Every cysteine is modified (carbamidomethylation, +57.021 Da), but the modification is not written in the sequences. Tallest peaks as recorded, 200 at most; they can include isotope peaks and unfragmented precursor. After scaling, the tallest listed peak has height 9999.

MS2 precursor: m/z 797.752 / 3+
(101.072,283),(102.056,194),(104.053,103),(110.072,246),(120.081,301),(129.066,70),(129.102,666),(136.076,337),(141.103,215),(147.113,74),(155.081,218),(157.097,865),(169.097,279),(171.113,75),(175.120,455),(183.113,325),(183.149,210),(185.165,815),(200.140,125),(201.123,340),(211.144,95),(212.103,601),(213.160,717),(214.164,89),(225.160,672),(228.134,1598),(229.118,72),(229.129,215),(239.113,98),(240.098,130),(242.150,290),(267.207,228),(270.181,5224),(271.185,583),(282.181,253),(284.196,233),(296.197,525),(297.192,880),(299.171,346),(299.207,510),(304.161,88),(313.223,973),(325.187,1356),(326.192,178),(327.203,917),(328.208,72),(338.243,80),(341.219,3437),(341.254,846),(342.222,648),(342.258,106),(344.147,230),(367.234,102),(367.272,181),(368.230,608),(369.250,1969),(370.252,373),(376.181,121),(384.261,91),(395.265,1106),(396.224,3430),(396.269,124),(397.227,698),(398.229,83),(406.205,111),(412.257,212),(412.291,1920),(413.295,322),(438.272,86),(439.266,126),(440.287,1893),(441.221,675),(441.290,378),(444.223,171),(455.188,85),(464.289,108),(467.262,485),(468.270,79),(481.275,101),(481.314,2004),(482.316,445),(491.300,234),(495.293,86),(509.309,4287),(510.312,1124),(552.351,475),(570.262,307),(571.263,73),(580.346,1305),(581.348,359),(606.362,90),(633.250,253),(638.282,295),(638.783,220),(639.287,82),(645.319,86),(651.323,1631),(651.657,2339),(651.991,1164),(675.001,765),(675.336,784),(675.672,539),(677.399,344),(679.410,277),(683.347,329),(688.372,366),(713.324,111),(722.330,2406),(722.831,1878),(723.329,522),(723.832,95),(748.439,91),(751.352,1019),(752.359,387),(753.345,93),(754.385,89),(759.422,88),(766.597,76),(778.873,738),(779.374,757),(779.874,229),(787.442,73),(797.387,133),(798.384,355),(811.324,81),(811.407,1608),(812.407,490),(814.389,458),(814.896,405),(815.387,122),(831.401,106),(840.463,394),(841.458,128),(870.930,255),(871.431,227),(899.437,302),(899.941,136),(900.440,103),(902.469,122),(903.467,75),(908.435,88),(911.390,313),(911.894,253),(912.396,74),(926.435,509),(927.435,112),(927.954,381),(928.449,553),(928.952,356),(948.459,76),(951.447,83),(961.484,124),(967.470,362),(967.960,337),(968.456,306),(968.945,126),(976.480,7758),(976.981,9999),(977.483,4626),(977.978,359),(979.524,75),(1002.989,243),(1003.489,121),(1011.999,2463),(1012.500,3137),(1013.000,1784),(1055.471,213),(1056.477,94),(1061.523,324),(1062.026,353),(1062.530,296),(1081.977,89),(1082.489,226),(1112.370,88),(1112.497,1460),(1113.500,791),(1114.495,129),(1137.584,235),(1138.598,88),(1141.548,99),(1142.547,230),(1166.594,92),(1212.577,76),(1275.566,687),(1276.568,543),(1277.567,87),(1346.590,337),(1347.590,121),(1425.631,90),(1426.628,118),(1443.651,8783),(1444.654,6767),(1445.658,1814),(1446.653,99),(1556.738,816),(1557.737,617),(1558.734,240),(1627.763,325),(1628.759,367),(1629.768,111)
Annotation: 101.072 internal-GA-CO | 102.056 imm(E) | 110.072 imm(H) | 129.066 internal-GA | 129.102 a2 | 136.076 imm(Y) | 141.103 internal-AP-CO | 155.081 internal-PG | 157.097 b2 | 169.097 internal-AP | 171.113 internal-VA | 175.120 y1 | 183.149 internal-LP-CO | 185.165 internal-VL-CO | 211.144 internal-LP | 212.103 internal-PGG | 213.160 internal-VL | 214.164 internal-VL isotope | 228.134 internal-GGL | 242.150 internal-GLA | 270.181 b3 | 271.185 b3 isotope | 282.181 internal-ALP | 284.196 internal-LVA | 299.171 internal-GGLA | 304.161 y2 | 325.187 internal-VAPG | 326.192 internal-VAPG isotope | 341.254 a4 | 342.258 a4 isotope | 369.250 b4 | 370.252 b4 isotope | 395.265 internal-LALP | 396.224 internal-PGGLA | 396.269 internal-LALP isotope | 397.227 internal-PGGLA isotope | 398.229 internal-PGGLA 2nd isotope | 406.205 y7^2+ | 412.291 a5 | 413.295 a5 isotope | 440.287 b5 | 441.221 y3 | 441.290 b5 isotope | 509.309 internal-PGGLAL | 510.312 internal-PGGLAL isotope | 570.262 y4 | 571.263 y4 isotope | 633.250 internal-PAYGED | 638.282 y11^2+ | 638.783 y11^2+ isotope | 639.287 y11^2+ 2nd isotope | 683.347 y5 | 713.324 y13-H2O^2+ | 722.330 y13^2+ | 722.831 y13^2+ isotope | 723.329 y13^2+ 2nd isotope | 723.832 y13^2+ 3rd isotope | 754.385 y6 | 778.873 y14^2+ | 779.374 y14^2+ isotope | 779.874 y14^2+ 2nd isotope | 811.407 y7 | 812.407 y7 isotope | 814.389 y15^2+ | 814.896 y15^2+ isotope | 870.930 y16^2+ | 871.431 y16^2+ isotope | 899.437 y17^2+ | 899.941 y17^2+ isotope | 900.440 y17^2+ 2nd isotope | 926.435 y8 | 927.435 y8 isotope | 927.954 y18^2+ | 928.449 y18^2+ isotope | 928.952 y18^2+ 2nd isotope | 967.470 y19-H2O^2+ | 976.480 y19^2+ | 976.981 y19^2+ isotope | 977.483 y19^2+ 2nd isotope | 977.978 y19^2+ 3rd isotope | 1002.989 y20-H2O^2+ | 1003.489 y20-H2O^2+ isotope | 1011.999 y20^2+ | 1012.500 y20^2+ isotope | 1013.000 y20^2+ 2nd isotope | 1055.471 y9 | 1056.477 y9 isotope | 1061.523 y21^2+ | 1062.026 y21^2+ isotope | 1062.530 y21^2+ 2nd isotope | 1112.497 y10 | 1113.500 y10 isotope | 1114.495 y10 2nd isotope | 1275.566 y11 | 1276.568 y11 isotope | 1277.567 y11 2nd isotope | 1346.590 y12 | 1347.590 y12 isotope | 1425.631 y13-H2O | 1426.628 y13-NH3 | 1443.651 y13 | 1444.654 y13 isotope | 1445.658 y13 2nd isotope | 1446.653 y13 3rd isotope | 1556.738 y14 | 1557.737 y14 isotope | 1558.734 y14 2nd isotope | 1627.763 y15 | 1628.759 y15 isotope | 1629.768 y15 2nd isotope
Interpretation: GVLVAPGGLALPAYGEDGALEHER
ID confidence: 99%
Modifications: none
Theoretical neutral mass: 2390.2230 Da
Bonds covered: 22 of 23
Neutral mass: 2390.234 Da

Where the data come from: Taxonomy: Homo sapiens. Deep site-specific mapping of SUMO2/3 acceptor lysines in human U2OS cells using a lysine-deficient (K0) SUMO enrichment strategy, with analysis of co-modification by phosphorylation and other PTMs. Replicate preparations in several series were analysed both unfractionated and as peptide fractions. The sample: strain: U2OS; material: cells; method: Q Exactive HF; fraction: F3. The protease used was trypsin. For these spectra the fragmentation method was HCD.